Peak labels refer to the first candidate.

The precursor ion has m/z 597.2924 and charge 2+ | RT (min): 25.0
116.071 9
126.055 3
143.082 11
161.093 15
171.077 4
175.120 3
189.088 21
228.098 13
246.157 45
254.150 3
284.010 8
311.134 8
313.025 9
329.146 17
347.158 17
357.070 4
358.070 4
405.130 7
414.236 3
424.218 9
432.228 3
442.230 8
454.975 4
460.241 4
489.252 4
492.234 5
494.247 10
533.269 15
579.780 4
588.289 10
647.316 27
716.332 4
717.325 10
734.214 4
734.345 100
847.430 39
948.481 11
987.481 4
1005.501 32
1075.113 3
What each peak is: 161.093 = a2, 171.077 = b2-H2O, 175.120 = y1, 189.088 = b2, 228.098 = b3-H2O, 246.157 = y2, 329.146 = b4-H2O, 347.158 = b4, 424.218 = y8++, 442.230 = b5-H2O, 460.241 = b5, 494.247 = y10-H2O++, 533.269 = y5, 588.289 = precursor-H2O++, 647.316 = y6, 716.332 = y7-H2O, 717.325 = y7-NH3, 734.345 = y7, 847.430 = y8, 948.481 = y9, 987.481 = y10-H2O, 1005.501 = y10
Best candidate: STGTLSNTADAR (confidence 99%)
Modified residues: none
Molecular formula: C46H80N16O21
Intensity explained: 81%
Cleavages seen: 8 of 11
Protein match: Protein cordon-bleu (COBL, O75128)
Position in protein: 1227-1238
Protein's organism: Homo sapiens

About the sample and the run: Species of origin: Homo sapiens. Peptides were fragmented with HCD.